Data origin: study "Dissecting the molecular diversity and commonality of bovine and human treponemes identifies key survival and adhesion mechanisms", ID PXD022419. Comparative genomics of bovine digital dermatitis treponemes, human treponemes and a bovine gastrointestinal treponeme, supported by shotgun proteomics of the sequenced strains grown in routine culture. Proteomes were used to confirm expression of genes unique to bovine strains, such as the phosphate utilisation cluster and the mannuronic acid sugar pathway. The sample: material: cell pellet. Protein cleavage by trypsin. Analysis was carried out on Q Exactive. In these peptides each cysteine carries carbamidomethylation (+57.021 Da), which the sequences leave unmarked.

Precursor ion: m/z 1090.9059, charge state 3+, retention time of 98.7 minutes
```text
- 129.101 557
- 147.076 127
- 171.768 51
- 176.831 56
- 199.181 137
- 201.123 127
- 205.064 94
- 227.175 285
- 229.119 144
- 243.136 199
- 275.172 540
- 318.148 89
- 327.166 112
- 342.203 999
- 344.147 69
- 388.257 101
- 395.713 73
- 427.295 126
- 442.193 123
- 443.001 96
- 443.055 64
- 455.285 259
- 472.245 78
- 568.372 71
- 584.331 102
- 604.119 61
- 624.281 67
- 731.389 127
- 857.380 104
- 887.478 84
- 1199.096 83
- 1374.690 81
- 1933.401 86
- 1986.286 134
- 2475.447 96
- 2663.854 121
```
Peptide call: LIDIIEPTQDVMNALM(+15.99)GLELSAGVDVEIKQ (weak); LIDIIEPTQDVM(+15.99)NALMGLELSAGVDVEIKQ (weak)
Protein: Small ribosomal subunit protein uS10 (rpsJ, A0A0B7H053); Position in protein: 73-102
Ion assignments (first sequence): y1 = 147.08, a2 = 199.18, int. LS = 201.12, int. M(+15.99)G = 205.06, b2 = 227.18, int. ID = 229.12, int. IE = 243.14, y2 = 275.17, int. LM(+15.99)G = 318.15, int. PTQ = 327.17, b3 = 342.20, int. DVE = 344.15, y3 = 388.26, a4 = 427.30, int. PTQD = 442.19, b4 = 455.29, b5 = 568.37, y6 = 731.39, y8 = 887.48